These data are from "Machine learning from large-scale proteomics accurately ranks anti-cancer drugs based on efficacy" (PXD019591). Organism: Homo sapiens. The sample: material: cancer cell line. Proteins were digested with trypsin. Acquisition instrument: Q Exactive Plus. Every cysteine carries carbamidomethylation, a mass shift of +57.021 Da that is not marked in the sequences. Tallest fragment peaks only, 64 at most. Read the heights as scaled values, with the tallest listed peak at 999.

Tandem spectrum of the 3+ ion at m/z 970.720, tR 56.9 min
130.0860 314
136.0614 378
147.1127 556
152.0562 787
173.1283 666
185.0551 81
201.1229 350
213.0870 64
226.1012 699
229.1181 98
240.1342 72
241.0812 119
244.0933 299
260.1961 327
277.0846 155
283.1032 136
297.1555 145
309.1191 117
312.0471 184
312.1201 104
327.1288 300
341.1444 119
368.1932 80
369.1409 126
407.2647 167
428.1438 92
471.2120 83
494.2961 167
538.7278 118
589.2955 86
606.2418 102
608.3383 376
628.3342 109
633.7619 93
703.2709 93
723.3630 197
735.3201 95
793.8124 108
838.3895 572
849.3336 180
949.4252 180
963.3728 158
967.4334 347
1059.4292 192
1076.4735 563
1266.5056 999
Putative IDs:
* SLEM(ox)ENENLVENGADS(ph)DEDDNSFLK (very strong, 99%)
Elemental formula: C114H177N30O55PS | Matched intensity: 57% | Bonds covered: 12 of 24 | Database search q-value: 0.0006 | Protein: LIM domain and actin-binding protein 1 (LIMA1, Q9UHB6) | Protein's organism: Homo sapiens | Observed mass: 2909.138 Da
Matched peaks: {"130.0860": "y1-NH3", "147.1127": "y1", "173.1283": "a2", "201.1229": "b2", "229.1181": "internal-VE", "244.0933": "internal-EN", "260.1961": "y2", "277.0846": "internal-EM(ox)", "407.2647": "y3", "494.2961": "y4", "606.2418": "b5", "608.3383": "y5", "633.7619": "y11-H3PO4(2+)", "723.3630": "y6", "838.3895": "y7", "849.3336": "b7", "949.4252": "y8-H2O", "963.3728": "b8", "967.4334": "y8", "1059.4292": "b9-NH3", "1266.5056": "y11-H3PO4"}